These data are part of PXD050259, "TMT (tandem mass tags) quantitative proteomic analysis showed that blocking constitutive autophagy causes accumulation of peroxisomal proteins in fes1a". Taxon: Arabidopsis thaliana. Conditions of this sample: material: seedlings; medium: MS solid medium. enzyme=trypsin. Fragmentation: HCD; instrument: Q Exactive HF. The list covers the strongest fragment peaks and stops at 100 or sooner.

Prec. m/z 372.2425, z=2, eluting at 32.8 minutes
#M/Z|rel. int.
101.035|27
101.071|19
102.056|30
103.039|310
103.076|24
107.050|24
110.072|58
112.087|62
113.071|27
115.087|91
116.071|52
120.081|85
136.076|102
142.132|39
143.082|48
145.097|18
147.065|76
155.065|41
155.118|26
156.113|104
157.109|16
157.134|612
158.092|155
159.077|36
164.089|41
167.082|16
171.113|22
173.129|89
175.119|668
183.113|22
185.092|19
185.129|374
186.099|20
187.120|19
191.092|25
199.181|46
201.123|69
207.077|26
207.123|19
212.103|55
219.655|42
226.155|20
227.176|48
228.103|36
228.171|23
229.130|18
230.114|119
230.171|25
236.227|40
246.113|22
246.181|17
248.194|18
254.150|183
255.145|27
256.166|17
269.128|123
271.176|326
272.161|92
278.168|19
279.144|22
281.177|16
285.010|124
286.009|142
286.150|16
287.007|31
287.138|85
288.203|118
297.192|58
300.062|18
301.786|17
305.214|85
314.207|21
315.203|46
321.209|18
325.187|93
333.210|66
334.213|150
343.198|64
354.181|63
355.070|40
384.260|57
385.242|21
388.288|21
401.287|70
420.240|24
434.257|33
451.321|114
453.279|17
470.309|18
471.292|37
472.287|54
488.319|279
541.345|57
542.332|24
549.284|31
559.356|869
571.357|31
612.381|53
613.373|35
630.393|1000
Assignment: IAASILR
Confidence: 35%
Runners-up: LAASLLR - 35%; IAASLLR - 20%; LAASLIR - 10%
Ion assignments (first sequence):
630.393 y6
559.356 y5
175.119 y1
157.134 a2
185.129 b2
271.176 y2-NH3
488.319 y4
254.150 ASI-H2O internal
158.092 y1-NH3
230.114 AAS internal
288.203 y2
325.187 b4-H2O
272.161 ASI internal
115.087 AA-CO internal
173.129 SI-CO internal
401.287 y3
201.123 SI internal
343.198 b4
112.087 imm. R-NH3
384.260 y3-NH3
541.345 y5-H2O
212.103 AAS-H2O internal
612.381 y6-H2O
143.082 AA internal
227.176 IL internal
315.203 a4
199.181 IL-CO internal
471.292 y4-NH3
159.077 AS internal
613.373 y6-NH3
542.332 y5-NH3
228.171 a3
183.113 SI-H2O internal
385.242 ASIL internal
314.207 SIL internal
470.309 y4-H2O
256.166 b3
157.109 y1-H2O